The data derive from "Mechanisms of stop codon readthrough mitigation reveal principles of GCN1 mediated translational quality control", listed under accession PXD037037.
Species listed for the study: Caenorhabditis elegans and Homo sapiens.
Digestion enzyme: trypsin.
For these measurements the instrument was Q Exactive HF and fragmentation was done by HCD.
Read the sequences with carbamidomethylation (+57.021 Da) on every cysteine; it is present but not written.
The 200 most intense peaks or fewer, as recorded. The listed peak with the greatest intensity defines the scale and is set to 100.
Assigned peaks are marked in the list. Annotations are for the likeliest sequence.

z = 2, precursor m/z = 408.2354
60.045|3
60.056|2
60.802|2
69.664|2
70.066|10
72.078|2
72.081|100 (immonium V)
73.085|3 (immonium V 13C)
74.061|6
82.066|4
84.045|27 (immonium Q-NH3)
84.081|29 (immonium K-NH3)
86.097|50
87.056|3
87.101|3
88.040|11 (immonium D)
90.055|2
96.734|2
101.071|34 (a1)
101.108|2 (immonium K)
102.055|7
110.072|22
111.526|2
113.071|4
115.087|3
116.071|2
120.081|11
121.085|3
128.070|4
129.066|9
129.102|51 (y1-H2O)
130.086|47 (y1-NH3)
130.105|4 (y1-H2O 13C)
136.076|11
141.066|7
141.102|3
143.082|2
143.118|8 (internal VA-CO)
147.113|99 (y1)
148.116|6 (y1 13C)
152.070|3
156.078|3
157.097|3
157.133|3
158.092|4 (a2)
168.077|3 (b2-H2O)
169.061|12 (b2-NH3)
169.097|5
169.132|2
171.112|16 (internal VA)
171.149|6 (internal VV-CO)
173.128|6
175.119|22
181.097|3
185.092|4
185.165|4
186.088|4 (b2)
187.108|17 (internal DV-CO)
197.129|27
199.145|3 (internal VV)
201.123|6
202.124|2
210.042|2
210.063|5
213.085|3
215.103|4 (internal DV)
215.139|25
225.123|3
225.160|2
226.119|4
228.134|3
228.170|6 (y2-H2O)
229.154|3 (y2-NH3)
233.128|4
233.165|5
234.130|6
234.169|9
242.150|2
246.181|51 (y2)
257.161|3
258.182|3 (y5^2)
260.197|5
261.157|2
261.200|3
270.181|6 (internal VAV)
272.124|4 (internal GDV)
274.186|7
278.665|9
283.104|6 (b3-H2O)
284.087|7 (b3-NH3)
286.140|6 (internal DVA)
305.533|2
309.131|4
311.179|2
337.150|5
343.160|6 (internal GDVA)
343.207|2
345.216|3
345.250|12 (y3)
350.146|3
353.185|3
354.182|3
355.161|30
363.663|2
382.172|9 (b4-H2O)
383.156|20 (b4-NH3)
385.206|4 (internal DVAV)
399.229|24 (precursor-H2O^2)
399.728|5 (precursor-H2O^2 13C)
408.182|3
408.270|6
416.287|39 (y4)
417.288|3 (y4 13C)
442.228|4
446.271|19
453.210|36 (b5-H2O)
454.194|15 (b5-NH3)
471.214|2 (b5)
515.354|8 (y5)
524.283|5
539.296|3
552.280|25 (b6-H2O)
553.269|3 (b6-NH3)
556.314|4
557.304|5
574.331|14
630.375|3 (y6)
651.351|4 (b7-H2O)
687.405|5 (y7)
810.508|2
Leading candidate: QGDVAVVK - 99%
Calculated mass: 814.4549 Da; Mass error: +1.7 ppm; Bonds covered: 7 of 7; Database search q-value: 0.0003; From protein: Trifunctional enzyme subunit alpha, mitochondrial (ech-1.2, Q9GYT0); Organism: Caenorhabditis elegans